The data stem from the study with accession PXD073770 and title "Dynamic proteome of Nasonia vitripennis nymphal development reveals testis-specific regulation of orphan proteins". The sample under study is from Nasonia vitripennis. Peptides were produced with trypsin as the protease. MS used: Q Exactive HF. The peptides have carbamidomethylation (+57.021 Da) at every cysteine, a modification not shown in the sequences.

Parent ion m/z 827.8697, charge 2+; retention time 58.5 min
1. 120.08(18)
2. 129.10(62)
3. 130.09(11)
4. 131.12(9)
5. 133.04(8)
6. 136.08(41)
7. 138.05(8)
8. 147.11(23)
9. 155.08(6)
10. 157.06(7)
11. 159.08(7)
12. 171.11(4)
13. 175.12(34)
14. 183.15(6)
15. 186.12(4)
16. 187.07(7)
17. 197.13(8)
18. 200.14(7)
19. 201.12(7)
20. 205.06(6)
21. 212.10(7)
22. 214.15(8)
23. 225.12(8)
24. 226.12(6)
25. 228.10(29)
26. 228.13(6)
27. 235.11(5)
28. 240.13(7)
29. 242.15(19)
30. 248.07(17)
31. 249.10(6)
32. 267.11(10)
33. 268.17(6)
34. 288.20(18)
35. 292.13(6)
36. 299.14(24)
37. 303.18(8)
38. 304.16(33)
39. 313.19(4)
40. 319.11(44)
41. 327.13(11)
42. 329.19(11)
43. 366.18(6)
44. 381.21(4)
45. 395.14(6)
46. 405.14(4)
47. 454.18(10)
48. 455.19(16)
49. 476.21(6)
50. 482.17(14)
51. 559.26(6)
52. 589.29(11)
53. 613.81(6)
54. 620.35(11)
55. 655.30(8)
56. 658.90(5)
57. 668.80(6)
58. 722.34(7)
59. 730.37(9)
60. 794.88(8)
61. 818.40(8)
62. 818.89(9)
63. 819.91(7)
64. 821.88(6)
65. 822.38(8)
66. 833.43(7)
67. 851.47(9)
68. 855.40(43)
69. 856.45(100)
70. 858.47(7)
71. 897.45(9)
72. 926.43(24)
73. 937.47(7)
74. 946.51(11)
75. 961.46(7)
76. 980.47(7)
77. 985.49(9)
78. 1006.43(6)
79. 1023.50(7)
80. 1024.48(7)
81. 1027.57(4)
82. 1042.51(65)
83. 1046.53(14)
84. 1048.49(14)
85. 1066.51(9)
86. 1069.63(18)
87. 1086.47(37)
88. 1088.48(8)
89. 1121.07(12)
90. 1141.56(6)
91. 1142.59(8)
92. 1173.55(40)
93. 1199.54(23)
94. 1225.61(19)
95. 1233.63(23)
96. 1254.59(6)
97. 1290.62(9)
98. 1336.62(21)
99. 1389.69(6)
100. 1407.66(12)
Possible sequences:
1) SCAYMGEPGILGDER 90%
Mods: only the fixed ones
Formula: C68H107N19O25S2
Calculated monoisotopic mass: 1653.7127 Da
Intensity explained: 35%
Backbone bonds with an ion: 10 of 14
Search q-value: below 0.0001
Organism: Nasonia vitripennis
Neutral mass: 1653.725 Da
Order taken from the database: S1-C2, P8-I10, G12-D13
Annotated peaks: imm C(cam) (133.04), imm Y (136.08), y1 (175.12), b2 (248.07), int(PGI) (268.17), y2 (304.16), b3 (319.11), int(CAY) (395.14), a4 (454.18), y4 (476.21), b4 (482.17), y5 (589.29), y12^2 (668.80), y8 (856.45), y9 (985.49), y10 (1042.51), y11 (1173.55), y12 (1336.62), y13 (1407.66)
Likely interfering peptide: YYQLCAPYYEQR, 2+, precursor 827.37. Ions: y2 (303.18), b2 (327.13), b3 (455.19), y6 (855.40), y7 (926.43), y8 (1086.47), y9 (1199.54)